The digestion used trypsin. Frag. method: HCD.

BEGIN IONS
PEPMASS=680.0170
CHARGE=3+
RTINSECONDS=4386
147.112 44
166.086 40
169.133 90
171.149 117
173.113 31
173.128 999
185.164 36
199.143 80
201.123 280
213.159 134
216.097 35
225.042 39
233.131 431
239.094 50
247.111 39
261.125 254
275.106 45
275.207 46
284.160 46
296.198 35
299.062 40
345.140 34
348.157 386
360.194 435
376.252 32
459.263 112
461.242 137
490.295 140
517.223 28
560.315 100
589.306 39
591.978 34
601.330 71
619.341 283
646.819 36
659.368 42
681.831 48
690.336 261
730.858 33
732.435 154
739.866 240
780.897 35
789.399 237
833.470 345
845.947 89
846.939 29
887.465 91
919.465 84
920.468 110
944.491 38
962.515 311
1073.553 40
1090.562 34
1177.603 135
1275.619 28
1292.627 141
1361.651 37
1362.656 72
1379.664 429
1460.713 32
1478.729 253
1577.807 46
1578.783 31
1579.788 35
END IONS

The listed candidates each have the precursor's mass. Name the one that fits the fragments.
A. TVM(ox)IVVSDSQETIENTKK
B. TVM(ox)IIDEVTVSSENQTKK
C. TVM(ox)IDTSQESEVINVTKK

Best fit: A
Matched fragment ions of the b and y series: 26 for A, 10 for B and 10 for C.

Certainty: secure, 99%
Assigned peaks:
147.112	y1
171.149	int(VV-CO)
173.128	a2
185.164	int(IV-CO)
199.143	int(VV)
201.123	b2
213.159	int(IV)
216.097	int(SQ)
233.131	int(M(ox)I-CO)
247.111	int(VM(ox))
261.125	int(M(ox)I)
275.207	y2
284.160	b3-CH4SO
345.140	int(SQE)
348.157	b3
360.194	int(VM(ox)I)
376.252	y3
459.263	int(VM(ox)IV)
461.242	b4
490.295	y4
560.315	b5
589.306	y10^2
601.330	y5-H2O
619.341	y5
646.819	y11^2
659.368	b6
681.831	y12-NH3^2
690.336	y12^2
730.858	y13-H2O^2
732.435	y6
739.866	y13^2
780.897	y14-NH3^2
789.399	y14^2
833.470	y7
845.947	y15^2
887.465	y16-CH4SO^2
919.465	y16^2
944.491	y8-H2O
962.515	y8
1073.553	y9-NH3
1090.562	y9
1177.603	y10
1275.619	y11-NH3
1292.627	y11
1361.651	y12-H2O
1362.656	y12-NH3
1379.664	y12
1460.713	y13-H2O
1478.729	y13
1577.807	y14